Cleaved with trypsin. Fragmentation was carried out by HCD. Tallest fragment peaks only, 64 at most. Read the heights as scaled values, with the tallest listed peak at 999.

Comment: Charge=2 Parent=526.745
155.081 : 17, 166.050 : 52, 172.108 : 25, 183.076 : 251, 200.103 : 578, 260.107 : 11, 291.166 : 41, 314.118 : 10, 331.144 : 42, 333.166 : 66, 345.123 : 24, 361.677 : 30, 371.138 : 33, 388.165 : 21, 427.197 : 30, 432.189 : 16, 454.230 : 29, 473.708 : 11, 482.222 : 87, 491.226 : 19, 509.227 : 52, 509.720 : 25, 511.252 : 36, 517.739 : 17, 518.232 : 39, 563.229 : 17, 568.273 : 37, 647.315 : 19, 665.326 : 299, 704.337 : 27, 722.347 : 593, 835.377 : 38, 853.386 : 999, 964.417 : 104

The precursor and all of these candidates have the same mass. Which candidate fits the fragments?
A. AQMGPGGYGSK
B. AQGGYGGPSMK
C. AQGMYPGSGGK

Option A, AQMGPGGYGSK. Totals of matched b and y ions: 14 for A, 4 for B and 7 for C.

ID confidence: confident
Peak labels: y3 at 291.166; y4 at 454.230; y5 at 511.252; y6 at 568.273; y7 at 665.326; y7^2 at 333.166; y8 at 722.347; y8^2 at 361.677; y9 at 853.386; y9^2 at 427.197; y10^2 at 491.226; b2 at 200.103; b3 at 331.144; b4 at 388.165; y7-H2O at 647.315; y8-H2O at 704.337; y9-H2O at 835.377; y10-NH3 at 964.417; y10-H2O^2 at 482.222; b2-NH3 at 183.076; b3-NH3 at 314.118; b4-NH3 at 371.138; a2 at 172.108; precursor-H2O^2 at 517.739; precursor-NH3^2 at 518.232; GP internal at 155.081; QM internal at 260.107; PGGYG internal at 432.189